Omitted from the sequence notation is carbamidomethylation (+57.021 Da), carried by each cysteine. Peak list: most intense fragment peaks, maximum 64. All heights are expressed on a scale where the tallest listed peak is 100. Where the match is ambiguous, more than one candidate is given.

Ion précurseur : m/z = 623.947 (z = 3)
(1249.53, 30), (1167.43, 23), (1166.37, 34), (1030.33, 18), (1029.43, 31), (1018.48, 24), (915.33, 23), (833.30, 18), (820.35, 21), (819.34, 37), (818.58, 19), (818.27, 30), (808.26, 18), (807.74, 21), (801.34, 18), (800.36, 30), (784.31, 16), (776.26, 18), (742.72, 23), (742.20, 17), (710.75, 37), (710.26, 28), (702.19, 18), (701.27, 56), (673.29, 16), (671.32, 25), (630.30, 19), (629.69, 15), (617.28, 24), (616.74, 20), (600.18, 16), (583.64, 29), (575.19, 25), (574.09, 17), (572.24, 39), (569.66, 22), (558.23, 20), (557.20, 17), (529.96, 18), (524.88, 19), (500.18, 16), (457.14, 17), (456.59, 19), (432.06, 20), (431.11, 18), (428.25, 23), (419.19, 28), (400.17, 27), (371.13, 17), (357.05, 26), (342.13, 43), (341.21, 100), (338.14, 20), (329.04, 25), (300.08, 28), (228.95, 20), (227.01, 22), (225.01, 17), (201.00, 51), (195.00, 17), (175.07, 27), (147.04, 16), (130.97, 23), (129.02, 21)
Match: SAPMAVM[Oxidation]HNDVEYAYR [leaning] / SAPM[Oxidation]AVMHNDVEYAYR [doubtful]
The doubt is over which residue is modified.
Protein's organism: Trichodesmium erythraeum
Peak labels (first sequence): 701.27 is y(5); 572.24 is y(4); 1166.37 is y(9); 1029.43 is y(8); 800.36 is y(6); 583.64 is y(9)++; 175.07 is y(1); 130.97 is a(2); 915.33 is y(7); 1167.43 is y(9) isotope; 807.74 is y(13)++; 338.14 is y(2); 702.19 is y(5) isotope; 1030.33 is y(8) isotope; 801.34 is y(6) isotope; 557.20 is b(6); 742.20 is y(12)++

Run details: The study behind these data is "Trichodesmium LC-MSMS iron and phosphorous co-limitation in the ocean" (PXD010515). Source organism: Trichodesmium erythraeum IMS101. Enzymatic digestion was performed using trypsin. The spectra were recorded on Orbitrap Fusion. Fragment tolerance: 0.5 m/z.